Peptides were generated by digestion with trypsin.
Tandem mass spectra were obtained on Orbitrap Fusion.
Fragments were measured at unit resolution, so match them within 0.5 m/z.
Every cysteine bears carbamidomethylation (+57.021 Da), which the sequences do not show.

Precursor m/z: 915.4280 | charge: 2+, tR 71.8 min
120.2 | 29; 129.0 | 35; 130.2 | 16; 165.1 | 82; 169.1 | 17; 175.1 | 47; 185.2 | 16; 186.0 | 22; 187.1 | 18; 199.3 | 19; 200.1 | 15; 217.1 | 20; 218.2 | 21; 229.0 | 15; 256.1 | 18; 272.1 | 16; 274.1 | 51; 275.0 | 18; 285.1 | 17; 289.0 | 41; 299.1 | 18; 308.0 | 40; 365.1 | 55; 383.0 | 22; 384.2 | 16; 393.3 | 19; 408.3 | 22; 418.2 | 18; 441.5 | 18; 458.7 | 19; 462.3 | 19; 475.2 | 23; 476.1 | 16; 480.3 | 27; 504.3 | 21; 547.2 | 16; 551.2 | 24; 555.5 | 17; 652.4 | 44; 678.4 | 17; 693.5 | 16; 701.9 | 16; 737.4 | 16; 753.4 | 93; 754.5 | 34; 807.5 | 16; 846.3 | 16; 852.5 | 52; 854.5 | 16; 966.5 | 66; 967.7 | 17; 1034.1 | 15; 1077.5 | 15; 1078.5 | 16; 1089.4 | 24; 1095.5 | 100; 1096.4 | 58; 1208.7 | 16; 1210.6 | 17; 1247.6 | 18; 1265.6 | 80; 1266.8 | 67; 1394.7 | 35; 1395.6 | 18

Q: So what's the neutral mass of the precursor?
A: 1828.841 Da, obtained as 2 × (m/z − 1.00728).

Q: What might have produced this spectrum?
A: FCGAEGIENVTTASAFR
Match probability: 99%

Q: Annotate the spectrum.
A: 1095.5 y10, 753.4 y7, 1265.6 y12, 1266.8 y12 13C, 966.5 y9, 1096.4 y10 13C, 365.1 b3, 852.5 y8, 175.1 y1, 652.4 y6, 308.0 b2, 1394.7 y13, 754.5 y7 13C, 480.3 y4, 551.2 y5, 393.3 y3, 462.3 y4-H2O, 418.2 b4-H2O, 1395.6 y13 13C, 967.7 y9 13C, 1078.5 y10-NH3, 1208.7 y11, 846.3 b8-H2O, 547.2 b5-H2O, 1077.5 b10 or y10-H2O